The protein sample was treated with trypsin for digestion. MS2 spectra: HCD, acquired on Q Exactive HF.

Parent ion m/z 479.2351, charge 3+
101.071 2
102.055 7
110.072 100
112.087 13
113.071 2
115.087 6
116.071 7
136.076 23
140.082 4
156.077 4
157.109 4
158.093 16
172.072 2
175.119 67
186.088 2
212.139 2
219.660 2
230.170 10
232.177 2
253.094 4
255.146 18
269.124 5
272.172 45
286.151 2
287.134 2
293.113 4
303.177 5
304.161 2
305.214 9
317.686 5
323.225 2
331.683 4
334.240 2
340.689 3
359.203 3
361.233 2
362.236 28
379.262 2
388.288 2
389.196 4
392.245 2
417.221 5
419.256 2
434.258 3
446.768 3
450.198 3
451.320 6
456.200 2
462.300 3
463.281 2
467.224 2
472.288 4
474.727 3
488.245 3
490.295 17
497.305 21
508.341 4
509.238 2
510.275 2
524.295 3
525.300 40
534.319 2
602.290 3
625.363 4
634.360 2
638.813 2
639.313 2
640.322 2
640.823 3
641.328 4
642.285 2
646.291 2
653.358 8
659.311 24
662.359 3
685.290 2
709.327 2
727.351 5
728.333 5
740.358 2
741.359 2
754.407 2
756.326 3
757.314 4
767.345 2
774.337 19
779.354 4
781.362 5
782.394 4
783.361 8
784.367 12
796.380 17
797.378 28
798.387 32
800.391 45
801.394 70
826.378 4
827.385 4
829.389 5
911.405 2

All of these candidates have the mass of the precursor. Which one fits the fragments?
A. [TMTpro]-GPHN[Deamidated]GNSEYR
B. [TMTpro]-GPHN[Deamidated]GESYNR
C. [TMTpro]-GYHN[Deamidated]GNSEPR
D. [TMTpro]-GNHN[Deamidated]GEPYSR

C: [TMTpro]-GYHN[Deamidated]GNSEPR. Count of matched b and y ions: 3 for A, 2 for B, 14 for C and 2 for D.

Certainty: secure
Annotation: Imm-H = 110.072 | y1 = 175.119 | y2 = 272.172 | b2 = 525.300 | b1 = 362.236 | y6 = 659.311 | Imm-Y = 136.076 | a2 = 497.305 | y7 = 774.337 | y2-NH3 = 255.146 | y1-NH3 = 158.093 | Imm-R-NH3 = 112.087 | cleaved tag = 305.214 | Imm-E = 102.055 | b4(2+) = 389.196 | y7-NH3 = 757.314 | b3(2+) = 331.683 | y1-H2O = 157.109 | internal-HN[Deamidated] = 253.094 | b6(2+) = 474.727 | b3 = 662.359 | y7-H2O = 756.326 | y4 = 488.245 | y5 = 602.290 | b7-H2O(2+) = 509.238 | y6-NH3 = 642.285 | y8 = 911.405 | a3 = 634.360 | y8(2+) = 456.200 | internal-GN = 172.072 | a1 = 334.240